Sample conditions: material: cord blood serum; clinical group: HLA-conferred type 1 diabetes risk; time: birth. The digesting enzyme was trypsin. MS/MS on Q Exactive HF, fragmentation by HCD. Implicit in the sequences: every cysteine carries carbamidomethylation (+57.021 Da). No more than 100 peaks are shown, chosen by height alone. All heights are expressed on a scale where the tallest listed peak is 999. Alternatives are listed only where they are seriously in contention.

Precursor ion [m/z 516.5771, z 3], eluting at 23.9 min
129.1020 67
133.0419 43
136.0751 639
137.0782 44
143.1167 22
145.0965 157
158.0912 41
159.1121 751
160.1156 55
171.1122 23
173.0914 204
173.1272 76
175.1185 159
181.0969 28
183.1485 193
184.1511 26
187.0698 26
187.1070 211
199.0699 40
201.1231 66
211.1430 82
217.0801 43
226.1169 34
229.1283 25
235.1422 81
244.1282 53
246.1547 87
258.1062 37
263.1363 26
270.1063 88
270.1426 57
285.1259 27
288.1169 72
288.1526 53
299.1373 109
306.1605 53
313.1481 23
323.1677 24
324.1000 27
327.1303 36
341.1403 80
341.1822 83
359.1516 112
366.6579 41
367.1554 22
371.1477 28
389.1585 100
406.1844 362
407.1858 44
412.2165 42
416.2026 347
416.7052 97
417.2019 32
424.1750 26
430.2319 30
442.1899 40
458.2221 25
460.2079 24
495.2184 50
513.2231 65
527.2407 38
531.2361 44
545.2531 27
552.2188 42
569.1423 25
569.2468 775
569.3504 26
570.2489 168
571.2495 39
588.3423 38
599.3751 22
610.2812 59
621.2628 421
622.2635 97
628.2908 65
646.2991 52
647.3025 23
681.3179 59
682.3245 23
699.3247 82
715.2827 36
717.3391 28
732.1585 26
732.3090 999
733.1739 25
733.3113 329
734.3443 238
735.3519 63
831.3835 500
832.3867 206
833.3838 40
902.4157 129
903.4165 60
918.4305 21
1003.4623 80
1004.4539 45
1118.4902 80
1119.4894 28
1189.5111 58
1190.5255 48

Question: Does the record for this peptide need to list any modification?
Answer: None.

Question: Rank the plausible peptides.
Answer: SVTAADTAVYYCAR
Match probability: 0.99

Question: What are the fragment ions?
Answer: 175.1185 y1; 246.1547 y2; 406.1844 y3; 569.2468 y4; 285.1259 y4++; 732.3090 y5; 366.6579 y5++; 831.3835 y6; 902.4157 y7; 1003.4623 y8; 1118.4902 y9; 1189.5111 y10; 187.1070 b2; 288.1526 b3; 430.2319 b5; 545.2531 b6; 646.2991 b7; 717.3391 b8; 158.0912 y1-NH3; 229.1283 y2-NH3; 389.1585 y3-NH3; 552.2188 y4-NH3; 715.2827 y5-NH3; 270.1426 b3-H2O; 341.1822 b4-H2O; 412.2165 b5-H2O; 527.2407 b6-H2O; 628.2908 b7-H2O; 699.3247 b8-H2O; 159.1121 a2; 143.1167 AV-CO internal; 145.0965 TA-CO internal; 171.1122 AV internal; 173.0914 TA internal; 173.1272 VT-CO internal; 187.0698 AD internal; 199.0699 DT-H2O internal; 201.1231 VT internal; 217.0801 DT internal; 226.1169 TAA-H2O internal; 235.1422 VY-CO internal; 244.1282 TAA internal; 258.1062 AAD internal; 263.1363 VY internal; 270.1063 ADT-H2O internal; 288.1169 ADT internal; 299.1373 YY-CO internal; 324.1000 YC internal; 327.1303 YY internal; 359.1516 TAAD internal; 133.0419 immonium C(cam); 136.0751 immonium Y; 137.0782 immonium Y iso1; 160.1156 a2 iso1; 407.1858 y3 iso1; 570.2489 y4 iso1; 571.2495 y4 iso2; 647.3025 b7 iso1; 733.3113 y5 iso1; 832.3867 y6 iso1; 833.3838 y6 iso2; 903.4165 y7 iso1; 1119.4894 y9 iso1

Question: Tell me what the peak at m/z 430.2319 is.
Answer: Ion b5 is the peak at m/z 430.2319: the first 5 residues (SVTAA), charge 1+.

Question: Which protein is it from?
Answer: Immunoglobulin heavy variable 4-4 (IGHV4-4, A0A075B6R2), residues 104 to 117; number of other genes with the same peptide: 8.